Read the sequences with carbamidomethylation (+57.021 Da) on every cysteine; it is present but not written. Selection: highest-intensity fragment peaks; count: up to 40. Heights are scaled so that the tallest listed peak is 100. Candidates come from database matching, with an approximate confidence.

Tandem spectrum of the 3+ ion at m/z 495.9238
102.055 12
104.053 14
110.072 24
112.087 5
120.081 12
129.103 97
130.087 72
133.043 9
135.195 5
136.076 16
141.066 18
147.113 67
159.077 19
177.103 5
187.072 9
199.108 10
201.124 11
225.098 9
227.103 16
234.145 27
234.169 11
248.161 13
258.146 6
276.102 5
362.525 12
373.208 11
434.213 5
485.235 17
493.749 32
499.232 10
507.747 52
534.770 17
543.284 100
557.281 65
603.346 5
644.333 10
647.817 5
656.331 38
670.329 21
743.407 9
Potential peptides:
#1 RSESGHRGFVPEK: 90%
PTMs: none; Chemical formula: C63H100N22O20; Error: +0.8 ppm; Matched intensity: 57%; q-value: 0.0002; Source protein: Thyroid hormone receptor-associated protein 3 (Thrap3, Q569Z6); Residues: 504-516; Species: Mus musculus
Assigned peaks:
102.055 12 = Imm-E
104.053 14 = ?
110.072 24 = Imm-H
112.087 5 = Imm-R-NH3
120.081 12 = Imm-F
129.103 97 = y1-H2O
130.087 72 = y1-NH3
133.043 9 = ?
135.195 5 = ?
136.076 16 = ?
141.066 18 = ?
147.113 67 = y1
159.077 19 = ?
177.103 5 = ?
187.072 9 = ?
199.108 10 = internal-PE-CO
201.124 11 = ?
225.098 9 = ?
227.103 16 = internal-PE
234.145 27 = ?
234.169 11 = ?
248.161 13 = ?
258.146 6 = y2-H2O
276.102 5 = ?
362.525 12 = ?
373.208 11 = y3
434.213 5 = b8^2+
485.235 17 = ?
493.749 32 = ?
499.232 10 = ?
507.747 52 = b9^2+
534.770 17 = ?
543.284 100 = ?
557.281 65 = b10^2+
603.346 5 = ?
644.333 10 = ?
647.817 5 = ?
656.331 38 = y12-H2O^2+
670.329 21 = b12^2+
743.407 9 = ?

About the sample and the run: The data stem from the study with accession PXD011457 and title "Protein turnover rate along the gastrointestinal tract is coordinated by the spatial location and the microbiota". Sample: Mus musculus. Experimental condition: fraction: SAX fraction pH 11. The digestion used trypsin. Fragmentation | HCD.